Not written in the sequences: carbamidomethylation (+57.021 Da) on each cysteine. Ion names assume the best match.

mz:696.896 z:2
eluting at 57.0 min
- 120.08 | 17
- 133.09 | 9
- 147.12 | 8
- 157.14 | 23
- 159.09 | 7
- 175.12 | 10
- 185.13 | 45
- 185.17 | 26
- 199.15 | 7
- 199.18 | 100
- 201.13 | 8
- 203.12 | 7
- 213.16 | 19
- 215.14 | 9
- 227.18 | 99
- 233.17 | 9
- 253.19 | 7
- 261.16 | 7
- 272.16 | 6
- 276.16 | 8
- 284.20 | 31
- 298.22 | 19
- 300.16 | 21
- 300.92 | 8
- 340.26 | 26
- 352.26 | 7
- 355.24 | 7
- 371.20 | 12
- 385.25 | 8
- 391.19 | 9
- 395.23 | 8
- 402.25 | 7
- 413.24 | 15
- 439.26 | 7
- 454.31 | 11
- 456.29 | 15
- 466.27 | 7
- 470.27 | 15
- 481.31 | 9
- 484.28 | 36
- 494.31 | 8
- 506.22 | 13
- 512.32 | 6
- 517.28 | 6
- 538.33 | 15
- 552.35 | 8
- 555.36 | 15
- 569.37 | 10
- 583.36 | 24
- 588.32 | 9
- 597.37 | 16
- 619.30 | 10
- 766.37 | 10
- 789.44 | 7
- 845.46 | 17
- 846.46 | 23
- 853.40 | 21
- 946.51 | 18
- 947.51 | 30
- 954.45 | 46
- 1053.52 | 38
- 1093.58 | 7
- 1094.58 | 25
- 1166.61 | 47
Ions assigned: 147.12 y1, 276.16 y2, 391.19 y3, 506.22 y4, 619.30 y5, 766.37 y6, 853.40 y7, 954.45 y8, 1053.52 y9, 1166.61 y10, 227.18 b2, 340.26 b3, 199.18 a2, 120.08 imm. F
Candidate: IIIVTSFIDDEK (prob. 0.99)
PTMs: none; Formula: C64H105N13O21; Bond coverage: 10 of 11; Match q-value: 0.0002; Neutral mass: 1391.777 Da
Probable second peptide in the scan: ALLFTGSIADNLR, charge 2, m/z 695.90; its peaks: 175.12 y1, 185.13 b2, 298.22 b3, 402.25 y3, 517.28 y4, 588.32 y5, 845.46 y8, 946.51 y9, 1093.58 y10

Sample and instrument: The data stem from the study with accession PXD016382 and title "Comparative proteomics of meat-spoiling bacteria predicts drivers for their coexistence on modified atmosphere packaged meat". Conditions of this sample: material: bacterial cells; medium: meat simulation medium; time: exponential growth phase. Protein cleavage by trypsin. Data were collected with HCD fragmentation on Q Exactive HF-X.